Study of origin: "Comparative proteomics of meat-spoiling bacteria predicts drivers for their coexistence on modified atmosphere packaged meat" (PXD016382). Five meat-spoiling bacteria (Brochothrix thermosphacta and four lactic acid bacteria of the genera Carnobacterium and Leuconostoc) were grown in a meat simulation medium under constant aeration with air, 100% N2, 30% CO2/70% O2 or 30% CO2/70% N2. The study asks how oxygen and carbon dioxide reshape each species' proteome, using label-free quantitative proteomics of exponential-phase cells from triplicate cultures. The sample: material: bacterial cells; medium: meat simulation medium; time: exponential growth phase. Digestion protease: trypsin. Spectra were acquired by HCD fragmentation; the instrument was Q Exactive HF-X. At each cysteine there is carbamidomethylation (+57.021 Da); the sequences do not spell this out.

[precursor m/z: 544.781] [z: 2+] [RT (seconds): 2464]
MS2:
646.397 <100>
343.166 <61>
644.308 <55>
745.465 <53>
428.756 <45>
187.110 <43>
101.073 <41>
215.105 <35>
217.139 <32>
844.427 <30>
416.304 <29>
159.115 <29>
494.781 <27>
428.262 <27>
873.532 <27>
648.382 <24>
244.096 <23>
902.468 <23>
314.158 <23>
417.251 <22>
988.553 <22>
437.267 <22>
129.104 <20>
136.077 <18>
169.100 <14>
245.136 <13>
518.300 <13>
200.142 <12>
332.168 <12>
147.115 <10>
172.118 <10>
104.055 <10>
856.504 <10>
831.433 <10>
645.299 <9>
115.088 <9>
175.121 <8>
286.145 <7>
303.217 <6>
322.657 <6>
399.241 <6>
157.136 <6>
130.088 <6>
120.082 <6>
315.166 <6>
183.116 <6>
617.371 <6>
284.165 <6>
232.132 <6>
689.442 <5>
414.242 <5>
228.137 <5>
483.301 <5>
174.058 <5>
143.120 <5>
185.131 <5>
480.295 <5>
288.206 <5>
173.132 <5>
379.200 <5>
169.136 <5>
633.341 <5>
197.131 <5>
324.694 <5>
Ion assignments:
mz,ion
175.121,y1
644.308,y5
322.657,y5^2
379.200,y6^2
844.427,y7
245.136,b2
332.168,b3
314.158,b3-18
217.139,a2
104.055,imm. M
Putative peptide: MLSIPEENR
Posterior probability: 0.98
Mods: none
Formula: C45H77N13O16S
Share of listed intensity explained: 17%
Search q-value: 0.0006
Source protein: Metal ABC transporter substrate-binding protein (RAK27_11210, A0AAW9JX80)
Protein positions: 194-202
Protein's organism: Carnobacterium maltaromaticum
Stretches of unproven order: M1-L2, P5-N8